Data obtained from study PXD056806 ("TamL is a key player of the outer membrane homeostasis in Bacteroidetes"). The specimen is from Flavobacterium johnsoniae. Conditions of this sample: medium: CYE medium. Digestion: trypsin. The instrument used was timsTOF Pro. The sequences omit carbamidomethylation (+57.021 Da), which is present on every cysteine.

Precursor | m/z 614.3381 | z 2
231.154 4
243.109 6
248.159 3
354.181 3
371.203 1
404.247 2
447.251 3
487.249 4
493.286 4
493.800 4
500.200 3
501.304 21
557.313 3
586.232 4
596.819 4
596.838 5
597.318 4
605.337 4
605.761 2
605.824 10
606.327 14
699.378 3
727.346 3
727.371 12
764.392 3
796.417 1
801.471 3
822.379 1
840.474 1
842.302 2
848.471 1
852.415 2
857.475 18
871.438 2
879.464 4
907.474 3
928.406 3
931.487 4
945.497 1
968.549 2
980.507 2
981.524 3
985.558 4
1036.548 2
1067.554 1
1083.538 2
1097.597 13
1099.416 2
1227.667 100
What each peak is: 248.159 = y2 | 404.247 = y4 | 501.304 = y5 | 857.475 = y8 | 985.558 = y9 | 493.286 = y9^2+ | 557.313 = y10^2+ | 243.109 = b2 | 371.203 = b3 | 727.371 = b6 | 980.507 = b9 | 968.549 = y9-NH3 | 354.181 = b3-NH3 | 699.378 = a6 | 605.337 = precursor-H2O^2+ | 605.824 = precursor-NH3^2+ | 1227.667 = precursor | 606.327 = precursor-NH3^2+ isotope
Assignment: NQKENIPGVTK
Reliability: 0.99
Monoisotopic mass: 1226.6619 Da
Mass error: -0.2 ppm
Matched intensity: 69%
Cleavages seen: 6 of 10
Observed mass: 1226.662 Da